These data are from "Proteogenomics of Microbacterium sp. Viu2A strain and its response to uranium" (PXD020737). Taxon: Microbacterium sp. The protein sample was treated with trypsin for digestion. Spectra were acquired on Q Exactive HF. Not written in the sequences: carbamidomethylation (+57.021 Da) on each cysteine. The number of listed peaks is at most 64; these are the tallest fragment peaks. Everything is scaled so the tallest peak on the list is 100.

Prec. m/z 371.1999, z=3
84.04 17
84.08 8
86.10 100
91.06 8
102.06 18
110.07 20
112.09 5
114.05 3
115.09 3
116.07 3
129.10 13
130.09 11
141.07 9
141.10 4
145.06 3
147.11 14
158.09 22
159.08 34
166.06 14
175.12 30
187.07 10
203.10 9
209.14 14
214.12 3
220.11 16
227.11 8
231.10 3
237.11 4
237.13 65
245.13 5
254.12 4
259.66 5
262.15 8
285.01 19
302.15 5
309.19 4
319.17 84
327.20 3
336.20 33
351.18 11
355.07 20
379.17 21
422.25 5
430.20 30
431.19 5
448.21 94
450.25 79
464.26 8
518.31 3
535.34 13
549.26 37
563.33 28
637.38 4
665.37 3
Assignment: VHVNITEGSR
Certainty: 0.99
Monoisotopic mass: 1110.5782 Da
Protein: Large ribosomal subunit protein bL19 (rplS, A0A4Y4B2M0)
Neutral mass: 1110.578 Da
Order not shown by the fragments: V1-H2
Labelled peaks: 86.10 is imm L/I; 448.21 is y4; 319.17 is y3; 450.25 is b4; 237.13 is b2; 549.26 is y5; 159.08 is int. EG-CO; 336.20 is b3; 175.12 is y1; 430.20 is y4-H2O; 563.33 is b5; 158.09 is y1-NH3; 110.07 is imm H; 102.06 is imm E; 84.04 is imm E-H2O; 209.14 is a2; 535.34 is a5; 351.18 is int. HVN; 187.07 is int. EG; 203.10 is int. TE-CO; 464.26 is int. HVNI; 262.15 is y2; 302.15 is y3-NH3; 431.19 is y4-NH3; 422.25 is a4; 245.13 is y2-NH3; 112.09 is imm R-NH3; 327.20 is int. VNI; 231.10 is int. TE; 214.12 is int. VN; 145.06 is int. GS